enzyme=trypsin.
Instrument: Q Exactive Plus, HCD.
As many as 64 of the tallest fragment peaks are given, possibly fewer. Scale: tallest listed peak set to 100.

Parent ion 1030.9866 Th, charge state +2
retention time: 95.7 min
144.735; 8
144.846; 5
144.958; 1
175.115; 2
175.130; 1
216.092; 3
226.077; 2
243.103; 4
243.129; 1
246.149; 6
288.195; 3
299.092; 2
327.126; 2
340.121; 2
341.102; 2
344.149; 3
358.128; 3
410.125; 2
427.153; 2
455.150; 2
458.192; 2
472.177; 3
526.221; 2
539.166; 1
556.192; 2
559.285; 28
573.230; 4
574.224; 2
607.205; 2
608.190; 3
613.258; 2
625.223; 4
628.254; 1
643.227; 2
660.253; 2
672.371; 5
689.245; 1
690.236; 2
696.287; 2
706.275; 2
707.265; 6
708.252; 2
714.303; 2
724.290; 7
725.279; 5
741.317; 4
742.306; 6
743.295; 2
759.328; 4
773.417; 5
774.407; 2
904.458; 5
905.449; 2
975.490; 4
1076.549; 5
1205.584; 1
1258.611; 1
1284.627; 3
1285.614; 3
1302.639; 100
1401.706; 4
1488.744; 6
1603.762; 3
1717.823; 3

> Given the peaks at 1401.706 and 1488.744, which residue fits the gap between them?
The step is 87.038; serine (S) has residue mass 87.032 and matches it.

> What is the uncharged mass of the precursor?
A neutral mass of 2059.959 Da follows from (m/z − 1.00728) × 2.

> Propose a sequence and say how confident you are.
TNQNDSVPETAMTLPSEAR (0.99)

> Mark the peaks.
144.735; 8 ?
144.846; 5 ?
144.958; 1 ?
175.115; 2 ?
175.130; 1 ?
216.092; 3 ?
226.077; 2 ?
243.103; 4 ?
243.129; 1 ?
246.149; 6 ?
288.195; 3 ?
299.092; 2 ?
327.126; 2 b3-17
340.121; 2 ?
341.102; 2 ?
344.149; 3 ?
358.128; 3 ?
410.125; 2 ?
427.153; 2 ?
455.150; 2 ?
458.192; 2 b4
472.177; 3 NQND internal
526.221; 2 ?
539.166; 1 ?
556.192; 2 b5-17
559.285; 28 y5
573.230; 4 b5
574.224; 2 ?
607.205; 2 ?
608.190; 3 ?
613.258; 2 ?
625.223; 4 ?
628.254; 1 ?
643.227; 2 b6-17
660.253; 2 b6
672.371; 5 y6
689.245; 1 ?
690.236; 2 ?
696.287; 2 ?
706.275; 2 ?
707.265; 6 ?
708.252; 2 ?
714.303; 2 ?
724.290; 7 ?
725.279; 5 ?
741.317; 4 b7-18
742.306; 6 b7-17
743.295; 2 ?
759.328; 4 b7
773.417; 5 y7
774.407; 2 ?
904.458; 5 y8
905.449; 2 ?
975.490; 4 y9
1076.549; 5 y10
1205.584; 1 y11
1258.611; 1 ?
1284.627; 3 y12-18
1285.614; 3 y12-17
1302.639; 100 y12
1401.706; 4 y13
1488.744; 6 y14
1603.762; 3 y15
1717.823; 3 y16

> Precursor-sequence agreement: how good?
The mass error is +5.1 ppm, as the calculated m/z is 1030.9813.

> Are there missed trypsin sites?
Zero missed sites.

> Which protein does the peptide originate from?
Leucine-rich repeat-containing protein 40 (Lrrc40, Q9CRC8), residues 374 to 392.